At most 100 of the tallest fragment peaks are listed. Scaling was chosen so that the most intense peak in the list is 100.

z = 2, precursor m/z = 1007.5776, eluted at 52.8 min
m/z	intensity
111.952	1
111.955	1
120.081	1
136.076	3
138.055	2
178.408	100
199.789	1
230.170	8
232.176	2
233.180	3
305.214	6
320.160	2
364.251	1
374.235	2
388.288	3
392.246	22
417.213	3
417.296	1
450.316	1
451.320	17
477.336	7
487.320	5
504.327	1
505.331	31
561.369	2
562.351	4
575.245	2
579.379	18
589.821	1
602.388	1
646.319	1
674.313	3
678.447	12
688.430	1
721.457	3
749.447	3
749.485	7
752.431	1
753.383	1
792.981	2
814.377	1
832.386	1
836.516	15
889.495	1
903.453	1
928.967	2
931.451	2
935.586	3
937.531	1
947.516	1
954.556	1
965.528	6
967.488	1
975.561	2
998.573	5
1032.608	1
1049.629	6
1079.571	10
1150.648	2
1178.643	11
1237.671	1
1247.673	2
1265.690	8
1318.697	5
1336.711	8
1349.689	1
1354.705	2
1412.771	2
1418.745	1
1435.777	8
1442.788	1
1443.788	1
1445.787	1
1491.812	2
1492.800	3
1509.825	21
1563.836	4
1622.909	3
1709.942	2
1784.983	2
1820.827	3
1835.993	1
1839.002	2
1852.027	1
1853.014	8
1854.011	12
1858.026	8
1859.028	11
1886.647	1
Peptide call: [+304.2071]-SLPFSENVSAVQK[+304.2071] [firm, 99%]
Mods: a TMTpro tag on the N-terminus and a TMTpro tag on K13
Elemental formula: C78[13C]14H150N18[15N]4O27
Calculated monoisotopic mass: 2013.1392 Da
Mass error: +0.7 ppm
Bonds covered: 11 of 12
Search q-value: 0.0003
Observed mass: 2013.141 Da
Peak identities: y1 at 451.320, y2 at 579.379, y3 at 678.447, y4 at 749.485, y5 at 836.516, y6 at 935.586, y7 at 1049.629, y10 at 1412.771, y11 at 1509.825, y12 at 1622.909, b1 at 392.246, b2 at 505.331, b3 at 602.388, b4 at 749.447, b6 at 965.528, b7 at 1079.571, b8 at 1178.643, b10 at 1336.711, b11 at 1435.777, b12 at 1563.836, y2-18 at 561.369, y2-17 at 562.351, y7-17 at 1032.608, y11-18 at 1491.812, y11-17 at 1492.800, b2-18 at 487.320, b6-18 at 947.516, b10-18 at 1318.697, b11-17 at 1418.745, a1 at 364.251, a2 at 477.336, a4 at 721.457, a6 at 937.531, a8 at 1150.648, prec-18^2 at 998.573, internal-PFSEN at 575.245, internal-PFSENV at 674.313, immonium F at 120.081, cleaved tag at 305.214

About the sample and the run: Source organism: Homo sapiens. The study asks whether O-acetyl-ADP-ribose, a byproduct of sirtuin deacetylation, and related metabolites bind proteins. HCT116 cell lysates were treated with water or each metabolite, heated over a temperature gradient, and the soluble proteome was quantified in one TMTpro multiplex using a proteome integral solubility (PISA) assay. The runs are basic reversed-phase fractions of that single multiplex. The sample: strain: HCT116; material: cell lysate; extract: soluble fraction after 48-58 °C heat gradient; multiplexed treatments: water control, O-acetyl-ADP-ribose, ADP-ribose, nicotinamide, NAD, AMP (1 mM each). The protease here was trypsin. Recorded with HCD fragmentation (instrument: Orbitrap Fusion Lumos).